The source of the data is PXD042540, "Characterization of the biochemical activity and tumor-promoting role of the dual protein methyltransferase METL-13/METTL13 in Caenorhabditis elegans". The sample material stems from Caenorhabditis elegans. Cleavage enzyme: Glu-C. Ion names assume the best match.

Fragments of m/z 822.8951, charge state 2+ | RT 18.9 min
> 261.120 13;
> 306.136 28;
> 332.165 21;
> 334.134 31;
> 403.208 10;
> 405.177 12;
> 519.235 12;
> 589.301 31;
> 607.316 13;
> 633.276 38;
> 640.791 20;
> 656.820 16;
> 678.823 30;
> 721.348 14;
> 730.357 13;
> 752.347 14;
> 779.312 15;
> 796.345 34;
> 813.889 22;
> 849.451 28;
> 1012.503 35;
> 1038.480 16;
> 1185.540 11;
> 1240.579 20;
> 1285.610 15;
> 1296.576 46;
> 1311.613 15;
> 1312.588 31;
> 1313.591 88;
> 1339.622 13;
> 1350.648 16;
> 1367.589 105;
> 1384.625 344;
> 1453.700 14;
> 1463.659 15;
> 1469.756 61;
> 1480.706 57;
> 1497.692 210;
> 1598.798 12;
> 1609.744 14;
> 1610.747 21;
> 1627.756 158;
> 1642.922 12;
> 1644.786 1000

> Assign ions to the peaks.
m/z 519.24: b(4)
m/z 589.30: y(6)-H2O
m/z 607.32: y(6)
m/z 633.28: b(5)
m/z 721.35: y(7)
m/z 779.31: b(6)-NH3
m/z 796.35: b(6)
m/z 813.89: p-H2O^2
m/z 849.45: y(8)
m/z 1012.50: y(9)
m/z 1038.48: b(8)
m/z 1185.54: b(9)
m/z 1240.58: y(11)
m/z 1285.61: a(11)
m/z 1296.58: b(11)-NH3
m/z 1311.61: y(12)
m/z 1313.59: b(11)
m/z 1384.63: b(12)
m/z 1480.71: b(13)-NH3

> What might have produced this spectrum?
WFANNYKNFGAALE [0.99]

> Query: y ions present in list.
y6, y7, y8, y9, y11 and y12.

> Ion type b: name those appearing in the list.
b4, b5, b6, b8, b9, b11 and b12.

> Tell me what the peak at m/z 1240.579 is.
m/z 1240.579: y(11), the last 11 residues (NNYKNFGAALE), charge 1+.

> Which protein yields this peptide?
Eukaryotic peptide chain release factor subunit 1 (erfa-1, O16520), residues 384 to 397.